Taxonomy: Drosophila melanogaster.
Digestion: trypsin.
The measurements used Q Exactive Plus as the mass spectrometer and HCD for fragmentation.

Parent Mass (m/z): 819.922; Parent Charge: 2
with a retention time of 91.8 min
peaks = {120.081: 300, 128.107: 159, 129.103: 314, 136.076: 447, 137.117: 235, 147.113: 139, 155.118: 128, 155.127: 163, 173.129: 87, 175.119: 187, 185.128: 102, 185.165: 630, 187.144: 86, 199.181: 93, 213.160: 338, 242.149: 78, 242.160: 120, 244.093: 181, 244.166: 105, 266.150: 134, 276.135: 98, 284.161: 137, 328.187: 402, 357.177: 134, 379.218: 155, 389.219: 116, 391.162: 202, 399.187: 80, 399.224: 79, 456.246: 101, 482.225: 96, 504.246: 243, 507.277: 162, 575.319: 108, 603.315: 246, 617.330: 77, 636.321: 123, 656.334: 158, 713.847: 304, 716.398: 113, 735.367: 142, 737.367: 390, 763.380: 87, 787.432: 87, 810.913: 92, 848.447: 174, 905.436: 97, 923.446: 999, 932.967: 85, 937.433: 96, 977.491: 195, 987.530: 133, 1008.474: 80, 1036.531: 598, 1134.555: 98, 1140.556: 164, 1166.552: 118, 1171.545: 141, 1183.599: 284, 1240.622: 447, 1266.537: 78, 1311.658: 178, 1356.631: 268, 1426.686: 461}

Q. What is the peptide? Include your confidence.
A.
#1 LVDAGFIWTEQHSK(+8.01) - 99%

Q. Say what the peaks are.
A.
ion	m/z
imm(F)	120.081
y1-H2O	137.117
y1	155.127
a2	185.165
b2	213.160
y2	242.160
int DAG	244.093
int AGF	276.135
b3	328.187
y3	379.218
int AGFI	389.219
int DAGF	391.162
b4	399.224
b5	456.246
y4	507.277
a6	575.319
b6	603.315
y5	636.321
y11^2	656.334
y12^2	713.847
b7	716.398
y6	737.367
y13^2	763.380
p-H2O^2	810.913
y7-H2O	905.436
y7	923.446
y8	1036.531
y9	1183.599
y10	1240.622
y11	1311.658
y12	1426.686

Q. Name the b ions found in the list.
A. b2, b3, b4, b5, b6 and b7.

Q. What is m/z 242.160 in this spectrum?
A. That's y2 at m/z 242.160, in other words the last 2 residues (SK), charge 1+.

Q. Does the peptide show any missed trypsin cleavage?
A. Zero missed sites.